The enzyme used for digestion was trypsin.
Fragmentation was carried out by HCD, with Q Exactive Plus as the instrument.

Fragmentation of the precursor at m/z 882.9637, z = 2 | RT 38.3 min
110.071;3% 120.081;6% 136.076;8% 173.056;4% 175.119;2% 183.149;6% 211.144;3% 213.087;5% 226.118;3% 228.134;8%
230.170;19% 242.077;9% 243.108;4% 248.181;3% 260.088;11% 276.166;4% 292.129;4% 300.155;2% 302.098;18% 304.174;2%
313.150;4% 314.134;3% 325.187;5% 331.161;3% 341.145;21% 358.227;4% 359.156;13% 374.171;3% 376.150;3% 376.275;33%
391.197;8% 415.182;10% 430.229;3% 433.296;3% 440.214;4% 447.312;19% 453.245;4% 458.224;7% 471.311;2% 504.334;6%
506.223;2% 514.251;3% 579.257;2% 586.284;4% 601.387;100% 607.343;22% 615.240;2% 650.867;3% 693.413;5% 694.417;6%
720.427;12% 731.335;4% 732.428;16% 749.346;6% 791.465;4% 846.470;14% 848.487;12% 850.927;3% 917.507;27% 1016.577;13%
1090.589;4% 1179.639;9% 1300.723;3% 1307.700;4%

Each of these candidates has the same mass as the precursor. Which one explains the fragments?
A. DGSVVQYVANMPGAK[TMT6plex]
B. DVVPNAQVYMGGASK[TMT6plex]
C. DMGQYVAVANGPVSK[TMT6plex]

A.

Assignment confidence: very high
Ion assignments: 136.08 [Imm-Y] | 173.06 [b2] | 226.12 [internal-PGA] | 228.13 [internal-VQ] | 230.17 [cleaved tag] | 242.08 [b3-H2O] | 260.09 [b3] | 292.13 [internal-QY] | 331.16 [a4] | 341.15 [b4-H2O] | 359.16 [b4] | 376.28 [y1] | 391.20 [internal-VQY] | 430.23 [a5] | 440.21 [b5-H2O] | 447.31 [y2] | 458.22 [b5] | 504.33 [y3] | 586.28 [b6] | 601.39 [y4] | 731.34 [b7-H2O] | 732.43 [y5] | 749.35 [b7] | 846.47 [y6] | 917.51 [y7] | 1016.58 [y8] | 1179.64 [y9] | 1307.70 [y10]